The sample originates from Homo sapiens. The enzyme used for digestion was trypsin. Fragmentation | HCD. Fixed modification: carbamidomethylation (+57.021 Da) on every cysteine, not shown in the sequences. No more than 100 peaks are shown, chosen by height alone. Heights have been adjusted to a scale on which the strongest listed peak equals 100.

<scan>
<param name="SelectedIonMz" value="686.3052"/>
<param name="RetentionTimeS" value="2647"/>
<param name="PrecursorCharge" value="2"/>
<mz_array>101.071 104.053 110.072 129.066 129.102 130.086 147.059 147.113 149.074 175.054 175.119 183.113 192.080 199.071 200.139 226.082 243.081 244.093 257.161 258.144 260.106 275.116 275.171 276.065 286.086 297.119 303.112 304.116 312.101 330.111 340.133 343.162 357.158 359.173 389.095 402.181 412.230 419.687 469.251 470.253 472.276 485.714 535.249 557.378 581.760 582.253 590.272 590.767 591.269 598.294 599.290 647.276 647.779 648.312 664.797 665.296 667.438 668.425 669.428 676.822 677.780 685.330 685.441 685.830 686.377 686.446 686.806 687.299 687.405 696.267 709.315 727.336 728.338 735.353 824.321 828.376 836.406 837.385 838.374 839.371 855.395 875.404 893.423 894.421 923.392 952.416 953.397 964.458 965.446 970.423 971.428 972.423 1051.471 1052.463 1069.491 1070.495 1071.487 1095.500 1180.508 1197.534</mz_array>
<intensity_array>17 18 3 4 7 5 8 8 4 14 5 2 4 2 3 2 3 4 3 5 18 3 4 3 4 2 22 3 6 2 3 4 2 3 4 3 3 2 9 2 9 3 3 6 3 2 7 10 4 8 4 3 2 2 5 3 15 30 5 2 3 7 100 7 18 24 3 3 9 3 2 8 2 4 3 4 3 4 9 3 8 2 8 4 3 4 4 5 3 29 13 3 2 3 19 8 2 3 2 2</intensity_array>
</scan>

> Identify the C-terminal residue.
K (lysine).

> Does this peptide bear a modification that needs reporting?
The answer is yes: carbamylation on the N-terminus.

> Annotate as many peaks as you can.
y1 (147.113); y2 (275.171); y3 (412.230); y4 (469.251); y5 (598.294); y6 (727.336); y7 (855.395); y8 (970.423); y8++ (485.714); y9 (1069.491); y9++ (535.249); b1 (175.054); b2 (303.112); b3 (402.181); y1-H2O (129.102); y1-NH3 (130.086); y2-H2O (257.161); y2-NH3 (258.144); y7-H2O (837.385); y7-NH3 (838.374); y7-NH3++ (419.687); y8-H2O (952.416); y8-NH3 (953.397); y9-H2O (1051.471); y9-NH3 (1052.463); y10-H2O++ (590.272); y10-NH3++ (590.767); b2-NH3 (286.086); a1 (147.059); a2 (275.116); internal DQ (244.093); internal QVD (343.162); immonium Q (101.071); immonium M (104.053); immonium H (110.072); b2 iso1 (304.116); y4 iso1 (470.253); y10-NH3++ iso1 (591.269); y6 iso1 (728.338); y7-NH3 iso1 (839.371); y8 iso1 (971.428); y8 iso2 (972.423); y9 iso1 (1070.495)

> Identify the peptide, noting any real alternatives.
  [Carbamyl]-MQVDQEEGHQK 0.99